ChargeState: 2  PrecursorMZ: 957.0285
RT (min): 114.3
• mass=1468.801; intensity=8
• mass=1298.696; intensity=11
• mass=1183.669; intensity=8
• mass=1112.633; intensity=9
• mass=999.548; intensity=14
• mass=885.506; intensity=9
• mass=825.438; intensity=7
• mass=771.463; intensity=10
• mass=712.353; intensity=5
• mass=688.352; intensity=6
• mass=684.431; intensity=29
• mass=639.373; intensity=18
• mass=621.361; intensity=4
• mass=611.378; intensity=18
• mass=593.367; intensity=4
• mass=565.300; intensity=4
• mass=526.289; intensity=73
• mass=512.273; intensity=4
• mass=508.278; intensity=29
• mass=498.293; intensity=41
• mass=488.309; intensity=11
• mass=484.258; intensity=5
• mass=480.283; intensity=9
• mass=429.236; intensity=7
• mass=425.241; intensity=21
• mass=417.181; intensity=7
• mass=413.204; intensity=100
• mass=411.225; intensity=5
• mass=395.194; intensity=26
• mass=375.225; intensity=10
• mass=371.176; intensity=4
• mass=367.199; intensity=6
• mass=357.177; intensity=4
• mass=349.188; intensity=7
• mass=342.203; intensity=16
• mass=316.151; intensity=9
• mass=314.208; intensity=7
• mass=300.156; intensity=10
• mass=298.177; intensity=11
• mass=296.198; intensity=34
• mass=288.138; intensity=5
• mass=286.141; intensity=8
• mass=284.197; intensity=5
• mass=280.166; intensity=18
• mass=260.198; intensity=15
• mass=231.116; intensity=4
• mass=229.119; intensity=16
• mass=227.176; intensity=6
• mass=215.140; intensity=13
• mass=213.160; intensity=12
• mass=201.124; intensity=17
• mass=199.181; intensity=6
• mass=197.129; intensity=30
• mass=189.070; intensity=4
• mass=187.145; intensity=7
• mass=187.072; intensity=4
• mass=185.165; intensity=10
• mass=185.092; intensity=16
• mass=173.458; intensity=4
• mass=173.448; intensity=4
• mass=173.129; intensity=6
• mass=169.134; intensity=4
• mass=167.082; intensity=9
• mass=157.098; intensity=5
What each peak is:
y2 +IK	260.198
y3 +D	375.225
y4 +L	488.309
y6 +PV	684.431
y7 +S	771.463
y8 +N	885.506
y9 +N	999.548
y10 +L	1112.633
y11 +A	1183.669
y12 +D	1298.696
y14 +GL	1468.801
b2 +IT	215.140
b3 +V	314.208
b2-H2O	197.129
b3-H2O	296.198
b5-H2O	484.258
a2	187.145
internal GLD	286.141
internal VMG	288.138
internal LDA	300.156
internal LDI	342.203
internal GLDA	357.177
internal MGLD	417.181
internal PVLD	425.241
Matches:
#1 ITVMGLDALNNSPVLDIK | 99%
PTMs: none; Precursor error: +4.4 ppm; Backbone bonds with an ion: 13 of 17; Source protein: Methyltransferase, YaeB family (virR, D5RDS0); Position in protein: 105-122

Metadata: Sample origin: Fusobacterium nucleatum subsp. nucleatum ATCC 23726. The protease used was trypsin. Spectra were recorded on Orbitrap Fusion using HCD fragmentation.